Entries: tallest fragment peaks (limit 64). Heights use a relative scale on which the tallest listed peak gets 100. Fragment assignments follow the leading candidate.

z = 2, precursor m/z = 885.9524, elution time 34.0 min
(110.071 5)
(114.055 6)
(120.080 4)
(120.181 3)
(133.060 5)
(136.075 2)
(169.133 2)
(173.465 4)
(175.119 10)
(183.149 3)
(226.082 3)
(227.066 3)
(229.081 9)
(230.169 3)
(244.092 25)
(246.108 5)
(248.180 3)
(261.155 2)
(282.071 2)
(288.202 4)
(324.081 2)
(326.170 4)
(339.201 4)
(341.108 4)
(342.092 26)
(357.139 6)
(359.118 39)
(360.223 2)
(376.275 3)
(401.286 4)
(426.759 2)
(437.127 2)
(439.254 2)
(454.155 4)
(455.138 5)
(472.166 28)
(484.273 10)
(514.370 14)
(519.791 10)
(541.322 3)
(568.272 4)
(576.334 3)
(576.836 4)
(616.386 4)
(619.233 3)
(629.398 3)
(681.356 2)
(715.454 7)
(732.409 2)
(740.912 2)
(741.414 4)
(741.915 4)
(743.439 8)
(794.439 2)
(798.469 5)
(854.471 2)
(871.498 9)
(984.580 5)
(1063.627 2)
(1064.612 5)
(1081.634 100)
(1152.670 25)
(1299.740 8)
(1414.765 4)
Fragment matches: y_1 +R = 175.12, y_2 +L = 288.20, y_3 +L = 401.29, y_4 +L = 514.37, y_5 +D = 629.40, y_6 +N = 743.44, y_7 +Q = 871.50, y_8 +L = 984.58, y_9 +P = 1081.63, y_9++ = 541.32, y_10 +A = 1152.67, y_10++ = 576.84, y_11 +F = 1299.74, y_12 +D = 1414.77, b_1 +(+42.01)-A = 114.06, b_2 +D = 229.08, b_3 +Q = 357.14, b_4 +D = 472.17, b_5 +F = 619.23, y_7-NH3 = 854.47, y_9-H2O = 1063.63, y_9-NH3 = 1064.61, b_4-H2O = 454.16, b_4-NH3 = 455.14, int(DQ) = 244.09, int(PLQ) = 339.20, int(DQD) = 359.12, int(PLQND) = 568.27, int(PLQNDL) = 681.36, imm. F = 120.08
Sequence: (+42.01)-ADQDFAPLQNDLLLR
Est. probability: 99%
PTMs: acetylation on the N-terminus
Elemental formula: C78H123N21O26
Protein match: Uroporphyrinogen decarboxylase (CTHT_0053660, G0SBI1)
Residues: 2-16
Precursor neutral mass: 1769.890 Da

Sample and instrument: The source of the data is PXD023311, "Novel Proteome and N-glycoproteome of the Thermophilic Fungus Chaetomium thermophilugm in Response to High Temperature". Sampled organism(s): Thermochaetoides thermophila. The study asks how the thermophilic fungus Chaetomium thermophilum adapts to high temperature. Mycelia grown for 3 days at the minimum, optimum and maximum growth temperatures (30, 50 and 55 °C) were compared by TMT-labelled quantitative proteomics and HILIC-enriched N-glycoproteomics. Experimental condition: strain: CGMCC 3.17990; material: mycelium; medium: CCM medium; time: 3 days growth; temperature: 30, 50 and 55 °C mixed in one TMT set; fraction: 6. Proteolytic enzyme: trypsin. MS2 spectra: HCD, acquired on Q Exactive Plus.